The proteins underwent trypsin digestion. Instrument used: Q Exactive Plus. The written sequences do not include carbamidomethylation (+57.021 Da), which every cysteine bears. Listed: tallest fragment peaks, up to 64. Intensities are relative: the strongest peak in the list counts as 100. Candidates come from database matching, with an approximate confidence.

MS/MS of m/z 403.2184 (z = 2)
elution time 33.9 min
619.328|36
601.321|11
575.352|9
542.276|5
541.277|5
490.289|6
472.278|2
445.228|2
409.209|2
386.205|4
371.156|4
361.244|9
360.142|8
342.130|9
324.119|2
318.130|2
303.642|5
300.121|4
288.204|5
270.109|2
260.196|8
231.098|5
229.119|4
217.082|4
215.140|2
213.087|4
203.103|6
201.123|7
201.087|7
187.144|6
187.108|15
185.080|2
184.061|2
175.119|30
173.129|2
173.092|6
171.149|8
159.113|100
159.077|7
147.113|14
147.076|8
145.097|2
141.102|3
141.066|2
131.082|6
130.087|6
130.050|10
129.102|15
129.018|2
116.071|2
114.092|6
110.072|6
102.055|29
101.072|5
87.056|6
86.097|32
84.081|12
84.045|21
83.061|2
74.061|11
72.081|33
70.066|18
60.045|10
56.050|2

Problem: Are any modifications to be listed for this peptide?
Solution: Modifications to report: none.

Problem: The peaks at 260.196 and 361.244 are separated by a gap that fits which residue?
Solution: gap=101.048; residue=threonine (T); residue mass=101.048

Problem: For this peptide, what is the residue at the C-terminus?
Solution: The residue is lysine (K).

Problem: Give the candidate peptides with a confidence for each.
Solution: SVEETLK, probability 98%

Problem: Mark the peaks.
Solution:
m/z 147.113: y1+ +K
m/z 260.196: y2+ +L
m/z 361.244: y3+ +T
m/z 490.289: y4+ +E
m/z 619.328: y5+ +E
m/z 187.108: b2+ +SV
m/z 129.102: y1-H2O+
m/z 130.087: y1-NH3+
m/z 472.278: y4-H2O+
m/z 601.321: y5-H2O+
m/z 60.045: a1+
m/z 159.113: a2+
m/z 187.144: int TL-CO
m/z 201.123: int VE-CO
m/z 203.103: int ET-CO
m/z 213.087: int ET-H2O
m/z 215.140: int TL
m/z 229.119: int VE
m/z 231.098: int ET
m/z 342.130: int EET-H2O
m/z 360.142: int EET
m/z 72.081: imm. V
m/z 74.061: imm. T
m/z 84.045: imm. E-H2O
m/z 84.081: imm. K-NH3
m/z 86.097: imm. L/I
m/z 102.055: imm. E

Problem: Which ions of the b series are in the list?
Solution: b2.